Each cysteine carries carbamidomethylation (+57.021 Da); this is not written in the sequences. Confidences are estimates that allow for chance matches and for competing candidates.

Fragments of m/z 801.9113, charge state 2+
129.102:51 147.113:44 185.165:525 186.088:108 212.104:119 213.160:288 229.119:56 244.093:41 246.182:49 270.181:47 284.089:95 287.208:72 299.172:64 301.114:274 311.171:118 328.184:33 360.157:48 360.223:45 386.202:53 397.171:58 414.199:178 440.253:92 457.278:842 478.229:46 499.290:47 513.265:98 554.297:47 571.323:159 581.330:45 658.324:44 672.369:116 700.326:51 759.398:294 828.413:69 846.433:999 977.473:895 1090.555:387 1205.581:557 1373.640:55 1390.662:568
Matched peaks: {"147.113": "y1 +K", "246.182": "y2 +V", "360.223": "y3 +N", "457.278": "y4 +P", "571.323": "y5 +N", "672.369": "y6 +T", "759.398": "y7 +S", "846.433": "y8 +S", "977.473": "y9 +M", "1090.555": "y10 +L", "1205.581": "y11 +D", "1390.662": "y13 +GQ", "213.160": "b2 +VL", "270.181": "b3 +G", "513.265": "b5 +QD", "129.102": "y1-H2O", "440.253": "y4-NH3", "554.297": "y5-NH3", "828.413": "y8-H2O", "658.324": "y12-H2O²⁺", "1373.640": "y13-NH3", "185.165": "a2", "186.088": "internal GQ", "212.104": "internal NP", "229.119": "internal DL", "244.093": "internal QD", "299.172": "internal LGQ", "301.114": "internal GQD", "311.171": "internal PNV", "360.157": "internal DLM", "414.199": "internal LGQD"}
Best candidate: VLGQDLMSSTNPNVK 0.99
PTMs: none
Chemical formula: C67H115N19O24S
Monoisotopic mass: 1601.8083 Da
Intensity explained: 94%
Bonds covered: 13 of 14
Observed mass: 1601.808 Da
Residues the ladder does not order: V1-L2

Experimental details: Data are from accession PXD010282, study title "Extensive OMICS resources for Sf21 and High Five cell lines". The study covers Spodoptera frugiperda and Trichoplusia ni. Conditions of this sample: strain: High Five; material: cells; extract: tryptic peptides, high pH reversed-phase prefractionated; method: MaxQuant Andromeda peak list, HCD FTMS. Proteins were digested with trypsin. Fragment peaks have been charge-reduced to 1+ wherever their charge could be determined.